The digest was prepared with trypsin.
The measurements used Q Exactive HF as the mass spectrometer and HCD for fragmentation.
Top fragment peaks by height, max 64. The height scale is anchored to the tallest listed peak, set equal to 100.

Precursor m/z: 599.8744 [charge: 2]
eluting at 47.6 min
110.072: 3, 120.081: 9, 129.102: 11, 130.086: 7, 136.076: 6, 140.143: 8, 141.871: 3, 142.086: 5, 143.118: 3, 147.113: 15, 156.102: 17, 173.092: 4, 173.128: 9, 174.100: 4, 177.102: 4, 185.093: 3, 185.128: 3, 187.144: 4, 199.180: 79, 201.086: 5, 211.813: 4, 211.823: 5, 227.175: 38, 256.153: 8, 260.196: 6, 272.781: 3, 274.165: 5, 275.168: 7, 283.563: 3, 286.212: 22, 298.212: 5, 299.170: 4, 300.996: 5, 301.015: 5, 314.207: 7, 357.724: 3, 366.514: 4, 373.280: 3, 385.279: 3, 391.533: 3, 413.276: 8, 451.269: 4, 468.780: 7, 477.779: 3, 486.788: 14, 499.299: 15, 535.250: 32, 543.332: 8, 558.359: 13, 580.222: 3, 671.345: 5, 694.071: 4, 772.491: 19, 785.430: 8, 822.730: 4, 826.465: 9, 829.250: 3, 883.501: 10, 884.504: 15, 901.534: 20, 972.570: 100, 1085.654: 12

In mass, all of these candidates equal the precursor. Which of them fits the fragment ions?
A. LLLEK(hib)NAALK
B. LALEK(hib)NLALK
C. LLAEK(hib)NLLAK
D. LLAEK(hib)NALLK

D, namely LLAEK(hib)NALLK. Ion matches (b and y): 7 for A, 10 for B, 11 for C and 14 for D.

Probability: 90%
Peak labels: 129.102 is y1-H2O | 130.086 is y1-NH3 | 147.113 is y1 | 173.092 is internal-AE-CO | 185.128 is internal-LA | 199.180 is a2 | 201.086 is internal-AE | 227.175 is b2 | 260.196 is y2 | 298.212 is b3 | 299.170 is internal-NAL | 373.280 is y3 | 451.269 is y7^2 | 477.779 is y8-H2O^2 | 486.788 is y8^2 | 543.332 is y9^2 | 558.359 is y5 | 772.491 is y6 | 826.465 is b7 | 884.504 is y7-NH3 | 901.534 is y7 | 972.570 is y8 | 1085.654 is y9